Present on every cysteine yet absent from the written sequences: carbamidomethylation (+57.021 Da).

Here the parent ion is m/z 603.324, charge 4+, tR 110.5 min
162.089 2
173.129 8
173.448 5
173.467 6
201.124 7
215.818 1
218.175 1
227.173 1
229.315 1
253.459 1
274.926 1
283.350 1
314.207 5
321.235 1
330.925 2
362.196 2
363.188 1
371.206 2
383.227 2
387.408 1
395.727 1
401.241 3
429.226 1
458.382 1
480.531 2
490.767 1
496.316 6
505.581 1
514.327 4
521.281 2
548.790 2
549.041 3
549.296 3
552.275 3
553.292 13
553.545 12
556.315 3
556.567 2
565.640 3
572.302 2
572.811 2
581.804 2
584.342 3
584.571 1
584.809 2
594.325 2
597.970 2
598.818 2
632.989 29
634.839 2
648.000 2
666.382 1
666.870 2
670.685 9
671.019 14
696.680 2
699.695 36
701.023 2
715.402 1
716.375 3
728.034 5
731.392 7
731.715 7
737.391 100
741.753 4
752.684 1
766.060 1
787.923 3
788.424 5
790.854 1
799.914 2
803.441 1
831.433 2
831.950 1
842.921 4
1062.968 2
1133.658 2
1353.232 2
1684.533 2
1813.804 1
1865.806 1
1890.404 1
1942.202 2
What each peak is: 173.129 = a2; 201.124 = b2; 314.207 = b3; 362.196 = y6-H2O^2; 371.206 = y6^2; 383.227 = b4-H2O; 401.241 = b4; 496.316 = b5-H2O; 514.327 = b5; 553.292 = y20^4; 553.545 = y20^4 M+1; 565.640 = y15^3; 572.302 = b11^2; 584.809 = y10^2; 598.818 = p-H2O^4; 632.989 = y17^3; 670.685 = y18^3; 671.019 = y18^3 M+1; 699.695 = y19^3; 716.375 = b7; 737.391 = y20^3
Sequence: SILSISDEAARVQALDQHLSTR 0.90
Modified residues: none | Calculated monoisotopic mass: 2409.2612 Da | Backbone bonds with an ion: 8 of 21 | Neutral mass: 2409.267 Da | Residues whose order the peaks leave open: S1-I2, S6-D7, E8-R11, Q13-D16, Q17-R22

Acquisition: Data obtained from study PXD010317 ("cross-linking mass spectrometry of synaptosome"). The sample was sourced from Mus musculus. The sample: run type: fraction series; strain: C57BL/6; material: cerebellum; extract: synaptosome fraction; treatment: DSSO cross-linking; fraction: SCX fraction 17. Protein cleavage by trypsin. Acquisition: CID on LTQ Orbitrap Elite.